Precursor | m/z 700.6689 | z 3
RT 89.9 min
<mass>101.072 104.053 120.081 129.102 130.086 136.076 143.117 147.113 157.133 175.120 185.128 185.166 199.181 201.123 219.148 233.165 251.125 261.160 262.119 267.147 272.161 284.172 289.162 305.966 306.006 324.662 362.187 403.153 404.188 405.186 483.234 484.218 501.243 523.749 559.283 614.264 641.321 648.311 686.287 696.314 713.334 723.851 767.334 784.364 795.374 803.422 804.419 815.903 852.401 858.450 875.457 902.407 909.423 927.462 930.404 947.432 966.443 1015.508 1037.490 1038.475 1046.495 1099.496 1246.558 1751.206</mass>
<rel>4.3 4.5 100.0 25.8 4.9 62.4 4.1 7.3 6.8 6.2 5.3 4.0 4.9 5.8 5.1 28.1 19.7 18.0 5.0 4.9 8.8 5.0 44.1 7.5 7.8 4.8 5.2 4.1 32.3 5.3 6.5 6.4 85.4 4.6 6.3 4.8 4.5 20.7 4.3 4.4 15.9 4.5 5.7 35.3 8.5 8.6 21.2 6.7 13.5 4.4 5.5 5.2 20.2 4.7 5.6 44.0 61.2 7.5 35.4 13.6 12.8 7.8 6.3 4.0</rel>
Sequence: C(+57.02)LDKNVAYVAGGGFFPN(+0.98)GGR
Est. probability: 99%
Could also be: none
Modified residues: carbamidomethylation on C1 and deamidation on N17; Monoisotopic mass: 2098.9895 Da; Mass error: -2.2 ppm; Intensity explained: 67%; Protein match: Aminotransferase (CD630_36640, Q181R8); Position in protein: 344-363; Species: Clostridioides difficile; Measured neutral mass: 2098.985 Da; Order taken from the database: C1-V9
Fragment annotation: 120.081 = imm. F | 136.076 = imm. Y | 175.120 = y1 | 251.125 = y5^2 | 262.119 = internal GGF | 289.162 = y3 | 324.662 = y6^2 | 404.188 = y4 | 484.218 = y5-NH3 | 501.243 = y5 | 523.749 = b9-NH3^2 | 614.264 = b5-NH3 | 648.311 = y6 | 713.334 = b6-NH3 | 784.364 = b7-NH3 | 795.374 = y7 | 852.401 = y8 | 909.423 = y9 | 947.432 = b8-NH3 | 966.443 = y10 | 1037.490 = y11 | 1046.495 = b9-NH3

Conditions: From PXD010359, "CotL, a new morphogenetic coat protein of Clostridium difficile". Sample from Clostridioides difficile 630. Recorded for this sample: strain: 630; material: spores; extract: total spore proteins, urea 8 M. Digestion was done with trypsin. The peptide ions were fragmented by HCD; the mass spectrometer was Q Exactive HF.